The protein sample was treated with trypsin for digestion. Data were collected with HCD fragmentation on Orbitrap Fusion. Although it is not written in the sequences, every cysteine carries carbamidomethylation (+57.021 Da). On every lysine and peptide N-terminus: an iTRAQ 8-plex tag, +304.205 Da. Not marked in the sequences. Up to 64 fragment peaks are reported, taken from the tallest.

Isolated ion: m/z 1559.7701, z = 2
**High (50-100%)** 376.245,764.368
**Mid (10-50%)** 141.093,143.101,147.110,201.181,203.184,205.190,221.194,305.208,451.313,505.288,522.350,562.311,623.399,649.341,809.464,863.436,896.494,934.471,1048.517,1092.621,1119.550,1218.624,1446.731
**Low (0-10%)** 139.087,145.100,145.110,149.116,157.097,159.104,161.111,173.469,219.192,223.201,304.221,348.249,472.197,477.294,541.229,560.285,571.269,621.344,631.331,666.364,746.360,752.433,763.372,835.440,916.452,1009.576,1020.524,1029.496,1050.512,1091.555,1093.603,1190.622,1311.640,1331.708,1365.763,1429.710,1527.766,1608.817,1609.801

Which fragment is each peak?
a1 (348.249); b1 (376.245); y1 (451.313); a2 (477.294); b2 (505.288); y2 (522.350); b3 (562.311); a4 (621.344); y3 (623.399); b4-H2O (631.331); b4 (649.341); b5-H2O (746.360); y4 (752.433); b5 (764.368); y5 (809.464); a6 (835.440); b6 (863.436); y6 (896.494); b7-H2O (916.452); b7 (934.471); y7 (1009.576); a8 (1020.524); b8 (1048.517); a9 (1091.555); b9 (1119.550); a10 (1190.622); b10 (1218.624); b11 (1331.708); y10 (1429.710); b12 (1446.731); precursor-CH4SO^2+ (1527.766); y13-CH4SO (1608.817)

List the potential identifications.
AEGSDVANAVLDGADCIM(+15.99)LSGETAK (very high)